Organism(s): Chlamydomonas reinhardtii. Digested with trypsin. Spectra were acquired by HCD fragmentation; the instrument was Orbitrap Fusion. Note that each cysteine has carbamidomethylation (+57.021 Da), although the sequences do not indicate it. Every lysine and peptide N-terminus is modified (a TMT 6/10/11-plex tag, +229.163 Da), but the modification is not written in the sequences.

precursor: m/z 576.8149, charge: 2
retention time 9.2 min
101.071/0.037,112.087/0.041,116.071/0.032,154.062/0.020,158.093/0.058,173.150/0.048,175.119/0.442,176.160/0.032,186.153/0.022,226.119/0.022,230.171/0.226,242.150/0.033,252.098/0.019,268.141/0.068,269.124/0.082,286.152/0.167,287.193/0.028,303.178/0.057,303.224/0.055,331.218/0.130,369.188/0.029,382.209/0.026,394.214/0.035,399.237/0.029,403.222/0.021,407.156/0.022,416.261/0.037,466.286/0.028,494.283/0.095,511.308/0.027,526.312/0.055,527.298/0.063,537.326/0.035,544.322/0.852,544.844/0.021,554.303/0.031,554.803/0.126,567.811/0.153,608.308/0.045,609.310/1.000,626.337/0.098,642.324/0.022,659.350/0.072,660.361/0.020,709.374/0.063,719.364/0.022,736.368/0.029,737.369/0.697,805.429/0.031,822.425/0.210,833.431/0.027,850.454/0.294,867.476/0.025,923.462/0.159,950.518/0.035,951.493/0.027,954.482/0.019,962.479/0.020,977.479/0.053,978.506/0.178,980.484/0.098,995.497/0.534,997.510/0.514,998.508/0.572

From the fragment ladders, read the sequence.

The precursor's neutral mass is 1151.615 Da, given m/z 576.8149 and charge 2+.

Starting from water plus a proton (19.018), the y series reads from the C-terminus:
y1 175.119: +156.101 = R
y2 303.178: +128.059 = Q
y3 416.261: +113.083 = L/I
y4 544.322: +128.061 = Q
y5 659.350: +115.028 = D
Last y -> MH+ (whole peptide): 493.27 = tentatively T + Y, after taking off the terminal +229.16, order unknown

Here is the b series, read from the N-terminus and starting from a proton (1.007):
b1 331.218: +330.211 = T with the terminal +229.16
b2 494.283: +163.065 = Y
b3 609.310: +115.027 = D
b4 737.369: +128.059 = Q
b5 850.454: +113.085 = L/I
b6 978.506: +128.052 = Q
Taking water and the last b ion from MH+ leaves 156.11 = R

Assigned peptide TYDQIQR, theoretical mass 1151.614 Da. Caveat: nothing in these steps tells L from I.

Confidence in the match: firm
Fragment assignments: y1 175.119, y2 303.178, y3 416.261, y4 544.322, y5 659.350, b1 331.218, b2 494.283, b3 609.310, b4 737.369, b5 850.454, b6 978.506, y1-NH3 158.093, y2-NH3 286.152, y3-NH3 399.237, y4-H2O 526.312, y4-NH3 527.298, y5-NH3 642.324, b4-H2O 719.364, b5-NH3 833.431, a1 303.224, a2 466.286, a4 709.374, a6 950.518, precursor-H2O²⁺ 567.811, internal-QI 242.150, internal-YDQ 407.156, immonium Q 101.071, immonium R-NH3 112.087, whole tag 230.171